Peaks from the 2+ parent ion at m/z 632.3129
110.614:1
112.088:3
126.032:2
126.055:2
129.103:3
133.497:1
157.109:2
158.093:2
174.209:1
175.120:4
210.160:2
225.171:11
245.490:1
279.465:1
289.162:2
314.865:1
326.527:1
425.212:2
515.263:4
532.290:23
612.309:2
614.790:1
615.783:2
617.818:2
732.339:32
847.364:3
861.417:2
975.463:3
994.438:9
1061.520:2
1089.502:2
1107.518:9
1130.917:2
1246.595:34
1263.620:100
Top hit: RLFDSQNNNR (prob. 99%)
Mods: none | Chemical formula: C51H82N20O18 | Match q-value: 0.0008 | Observed mass: 1262.611 Da
Fragment matches:
m/z 112.088: immonium R-NH3
m/z 157.109: y(1)-H2O
m/z 158.093: y(1)-NH3
m/z 175.120: y(1)
m/z 289.162: y(2)
m/z 515.263: b(4)-NH3
m/z 532.290: b(4)
m/z 732.339: y(6)
m/z 847.364: y(7)
m/z 861.417: b(7)
m/z 975.463: b(8)
m/z 994.438: y(8)
m/z 1089.502: b(9)
m/z 1107.518: y(9)
m/z 1263.620: parent

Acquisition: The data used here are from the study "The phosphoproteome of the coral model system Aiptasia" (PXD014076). This one is from Exaiptasia diaphana. Sample conditions: material: whole anemones; extract: TiO2 phosphopeptide enrichment after high pH fractionation. Cleaved with trypsin. Fragment peaks have been charge-reduced to 1+ wherever their charge could be determined.